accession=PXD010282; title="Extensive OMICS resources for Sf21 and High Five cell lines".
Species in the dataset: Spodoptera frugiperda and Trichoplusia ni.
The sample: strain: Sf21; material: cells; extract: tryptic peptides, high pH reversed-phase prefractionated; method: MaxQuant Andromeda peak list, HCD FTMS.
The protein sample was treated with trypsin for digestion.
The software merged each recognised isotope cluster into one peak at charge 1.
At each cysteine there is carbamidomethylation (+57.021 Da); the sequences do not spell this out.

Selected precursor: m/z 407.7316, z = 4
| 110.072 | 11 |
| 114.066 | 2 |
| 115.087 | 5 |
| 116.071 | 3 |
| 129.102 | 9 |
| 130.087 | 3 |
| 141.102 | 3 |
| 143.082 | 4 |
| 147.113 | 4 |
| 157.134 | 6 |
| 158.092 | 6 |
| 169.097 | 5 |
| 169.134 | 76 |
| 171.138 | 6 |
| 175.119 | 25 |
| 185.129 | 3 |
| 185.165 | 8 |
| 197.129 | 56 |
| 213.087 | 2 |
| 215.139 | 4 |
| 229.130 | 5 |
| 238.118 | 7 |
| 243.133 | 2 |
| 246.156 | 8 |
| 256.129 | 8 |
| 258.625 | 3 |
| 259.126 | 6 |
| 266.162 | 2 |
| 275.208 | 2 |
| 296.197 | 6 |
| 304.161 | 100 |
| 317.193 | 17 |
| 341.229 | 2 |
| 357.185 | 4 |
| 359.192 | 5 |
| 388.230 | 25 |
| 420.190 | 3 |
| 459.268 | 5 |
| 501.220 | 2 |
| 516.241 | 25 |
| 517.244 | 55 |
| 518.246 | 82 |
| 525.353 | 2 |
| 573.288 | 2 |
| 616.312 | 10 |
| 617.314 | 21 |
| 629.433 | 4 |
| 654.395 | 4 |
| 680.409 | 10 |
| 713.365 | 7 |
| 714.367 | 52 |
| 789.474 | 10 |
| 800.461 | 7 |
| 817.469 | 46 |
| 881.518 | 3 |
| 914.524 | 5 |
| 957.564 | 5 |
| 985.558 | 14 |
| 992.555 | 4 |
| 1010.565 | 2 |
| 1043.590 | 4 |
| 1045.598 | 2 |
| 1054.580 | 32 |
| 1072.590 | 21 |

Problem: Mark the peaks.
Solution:
175.119  y1 +R
246.156  y2 +A
317.193  y3 +A
388.230  y4 +A
459.268  y5 +A
185.129  b2 +AL
341.229  b3 +R
680.409  b6 +PLE
817.469  b7 +H
914.524  b8 +P
985.558  b9 +A
1072.590  b10 +S
158.092  y1-NH3
229.130  y2-NH3
1054.580  b10-H2O
157.134  a2
789.474  a7
957.564  a9
238.118  PAS-H2O internal
256.129  PAS internal
110.072  H immonium

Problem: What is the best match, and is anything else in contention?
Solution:
  ALRPLEHPASPAAAAR: 99%

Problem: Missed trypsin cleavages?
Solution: There are none.

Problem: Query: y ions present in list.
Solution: y1, y2, y3, y4 and y5.

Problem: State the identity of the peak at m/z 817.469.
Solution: It is b7 at m/z 817.469: the first 7 residues (ALRPLEH), charge 1+.